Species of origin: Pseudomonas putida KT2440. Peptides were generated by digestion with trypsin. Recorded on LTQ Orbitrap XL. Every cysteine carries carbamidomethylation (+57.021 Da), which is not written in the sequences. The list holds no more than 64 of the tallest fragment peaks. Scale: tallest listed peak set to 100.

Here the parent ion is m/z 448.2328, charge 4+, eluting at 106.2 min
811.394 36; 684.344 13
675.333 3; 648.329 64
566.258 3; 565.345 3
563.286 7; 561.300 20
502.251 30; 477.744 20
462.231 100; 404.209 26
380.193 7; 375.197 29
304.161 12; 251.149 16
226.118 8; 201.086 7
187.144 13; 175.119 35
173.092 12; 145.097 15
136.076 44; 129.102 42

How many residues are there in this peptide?
Peptide length = 16 residues.

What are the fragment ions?
136.076 [Imm-Y], 145.097 [a2], 173.092 [b2], 175.119 [y1], 201.086 [int(AE)], 251.149 [int(LH)], 304.161 [y2], 375.197 [y3], 380.193 [int(LHE)], 462.231 [y4], 502.251 [y13^3], 561.300 [y5], 648.329 [y6], 675.333 [y12-18^2], 684.344 [y12^2], 811.394 [y7]

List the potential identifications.
ATLHELADKYSVSAER, probability 0.99

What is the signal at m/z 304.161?
At m/z 304.161: y2, corresponding to the last 2 residues (ER), charge 1+.

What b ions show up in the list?
b2.

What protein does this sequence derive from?
RNA polymerase sigma factor RpoH (rpoH, Q7CCA6), residues 251 to 266.

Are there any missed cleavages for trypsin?
Yes; the enzyme missed 1, after K9.